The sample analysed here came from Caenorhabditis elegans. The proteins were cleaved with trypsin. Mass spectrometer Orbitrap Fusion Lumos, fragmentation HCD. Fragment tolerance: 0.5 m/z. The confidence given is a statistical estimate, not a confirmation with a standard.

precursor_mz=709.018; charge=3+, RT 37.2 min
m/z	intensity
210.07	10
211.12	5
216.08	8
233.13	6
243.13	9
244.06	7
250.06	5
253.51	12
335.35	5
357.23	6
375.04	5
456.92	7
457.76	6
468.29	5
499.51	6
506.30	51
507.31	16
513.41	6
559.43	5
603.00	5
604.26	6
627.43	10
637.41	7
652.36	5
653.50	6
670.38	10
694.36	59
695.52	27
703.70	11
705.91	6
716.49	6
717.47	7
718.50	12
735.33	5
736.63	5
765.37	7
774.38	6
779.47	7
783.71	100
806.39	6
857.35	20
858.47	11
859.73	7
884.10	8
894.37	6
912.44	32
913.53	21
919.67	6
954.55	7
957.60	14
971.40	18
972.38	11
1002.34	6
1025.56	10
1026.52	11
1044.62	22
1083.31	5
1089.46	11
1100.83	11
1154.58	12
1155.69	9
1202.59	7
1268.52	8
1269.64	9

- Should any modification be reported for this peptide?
  Modifications to report: none.

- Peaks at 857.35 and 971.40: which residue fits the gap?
  They sit 114.05 apart, and that matches asparagine (N) (residue mass 114.04).

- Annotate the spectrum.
  506.30 (y4); 637.41 (y5); 694.36 (y6); 857.35 (y7); 971.40 (y8); 670.38 (b6); 912.44 (b8); 456.92 (b8 2+); 1025.56 (b9); 513.41 (b9 2+); 1154.58 (b10); 1268.52 (b11); 716.49 (b12 2+); 468.29 (b4-H2O); 652.36 (b6-H2O); 765.37 (b7-H2O); 507.31 (y4 isotope); 695.52 (y6 isotope); 858.47 (y7 isotope); 913.53 (b8 isotope); 972.38 (y8 isotope); 1155.69 (b10 isotope)

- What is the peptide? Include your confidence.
  EAERAIIELENYGMPFSR 99%

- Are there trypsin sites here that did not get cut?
  1, C-terminal to R4.